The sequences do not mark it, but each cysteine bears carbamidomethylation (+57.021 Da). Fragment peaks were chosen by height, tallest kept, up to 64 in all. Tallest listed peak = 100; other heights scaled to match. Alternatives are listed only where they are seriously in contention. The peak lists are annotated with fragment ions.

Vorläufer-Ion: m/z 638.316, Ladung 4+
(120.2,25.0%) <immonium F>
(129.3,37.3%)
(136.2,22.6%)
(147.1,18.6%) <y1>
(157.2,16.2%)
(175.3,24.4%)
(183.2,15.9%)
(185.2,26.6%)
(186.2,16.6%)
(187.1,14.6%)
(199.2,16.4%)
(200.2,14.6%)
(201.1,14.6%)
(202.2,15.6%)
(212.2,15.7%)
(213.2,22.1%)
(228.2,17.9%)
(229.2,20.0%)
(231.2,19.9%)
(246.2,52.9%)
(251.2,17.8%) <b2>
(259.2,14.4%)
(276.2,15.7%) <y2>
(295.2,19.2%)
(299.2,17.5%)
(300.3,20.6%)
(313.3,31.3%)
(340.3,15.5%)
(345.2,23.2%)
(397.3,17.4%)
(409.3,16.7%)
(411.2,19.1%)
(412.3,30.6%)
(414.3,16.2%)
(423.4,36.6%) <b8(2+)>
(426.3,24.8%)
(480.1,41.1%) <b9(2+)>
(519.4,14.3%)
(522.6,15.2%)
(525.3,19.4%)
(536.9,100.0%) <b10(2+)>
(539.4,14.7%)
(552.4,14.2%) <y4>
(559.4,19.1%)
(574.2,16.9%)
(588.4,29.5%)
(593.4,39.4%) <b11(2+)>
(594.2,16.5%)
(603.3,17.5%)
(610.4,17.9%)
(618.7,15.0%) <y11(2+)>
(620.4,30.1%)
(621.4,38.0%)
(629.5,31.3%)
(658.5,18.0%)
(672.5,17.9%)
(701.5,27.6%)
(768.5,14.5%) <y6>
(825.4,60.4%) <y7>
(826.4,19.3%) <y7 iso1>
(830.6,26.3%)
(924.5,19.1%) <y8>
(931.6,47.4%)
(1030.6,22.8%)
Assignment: LHGAHTVELNLEPSQVGSEFEEK (confidence 0.99)
Modified residues: none | Elemental formula: C111H172N30O39 | Calculated mass: 2549.2398 Da | Bond coverage: 12 of 22 | Stretches of unproven order: L1-H2, G3-E8, P13-Q15, S18-E19, F20-E21

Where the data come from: Recorded for this sample: organism: Salmonella enterica serovar Typhimurium; material: cells; medium: M9CA medium with glucose. Protease: trypsin. For these measurements the instrument was Orbitrap Fusion Lumos. Fragment tolerance: 0.5 m/z.